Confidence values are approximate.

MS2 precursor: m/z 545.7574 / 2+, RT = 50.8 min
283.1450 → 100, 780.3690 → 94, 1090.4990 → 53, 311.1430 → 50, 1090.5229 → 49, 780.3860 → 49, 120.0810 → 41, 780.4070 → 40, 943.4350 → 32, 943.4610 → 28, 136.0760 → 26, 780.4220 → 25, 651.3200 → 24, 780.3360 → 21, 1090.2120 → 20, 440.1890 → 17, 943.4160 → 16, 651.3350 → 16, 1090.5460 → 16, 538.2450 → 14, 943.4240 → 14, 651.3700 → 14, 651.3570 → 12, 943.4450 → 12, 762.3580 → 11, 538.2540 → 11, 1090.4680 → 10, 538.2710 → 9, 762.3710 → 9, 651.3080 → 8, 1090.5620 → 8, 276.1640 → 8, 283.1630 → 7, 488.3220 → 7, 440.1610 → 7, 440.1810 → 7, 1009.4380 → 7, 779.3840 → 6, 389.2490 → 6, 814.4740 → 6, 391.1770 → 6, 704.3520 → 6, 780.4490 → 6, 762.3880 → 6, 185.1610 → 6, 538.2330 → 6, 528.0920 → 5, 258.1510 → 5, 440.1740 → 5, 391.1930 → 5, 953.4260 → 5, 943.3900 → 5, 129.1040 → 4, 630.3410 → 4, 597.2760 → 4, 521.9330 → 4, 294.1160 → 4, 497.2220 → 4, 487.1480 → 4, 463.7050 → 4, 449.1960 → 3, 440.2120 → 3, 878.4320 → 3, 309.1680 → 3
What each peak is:
| m/z | ion |
|---|---|
| 391.1770 | y3 |
| 538.2540 | y4 |
| 651.3350 | y5 |
| 780.3690 | y6 |
| 943.4450 | y7 |
| 311.1430 | b2 |
| 440.1810 | b3 |
| 129.1040 | y1-H2O |
| 762.3710 | y6-H2O |
| 463.7050 | y7-NH3++ |
| 283.1450 | a2 |
| 120.0810 | imm. F |
| 136.0760 | imm. Y |
Possible identities:
#1 FYEIFDEK | 99%
Bond coverage: 5 of 7
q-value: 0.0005
Measured neutral mass: 1089.500 Da
Residues the ladder does not order: D6-K8

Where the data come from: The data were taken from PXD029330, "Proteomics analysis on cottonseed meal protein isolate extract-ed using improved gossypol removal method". Taxon: Gossypium hirsutum. The study developed an alkaline extraction with an acidified ethanol gossypol-removal step to make a cottonseed meal protein isolate fit for human food. Label-free shotgun proteomics compared the isolate before and after gossypol removal, with three biological replicates each. Digestibility fractions from an in vitro pepsin and trypsin/chymotrypsin assay were also profiled. The sample: material: cottonseed meal protein isolate; treatment: gossypol removal (phosphoric acid in ethanol). For digestion, trypsin was used. These spectra were measured on TripleTOF 6600.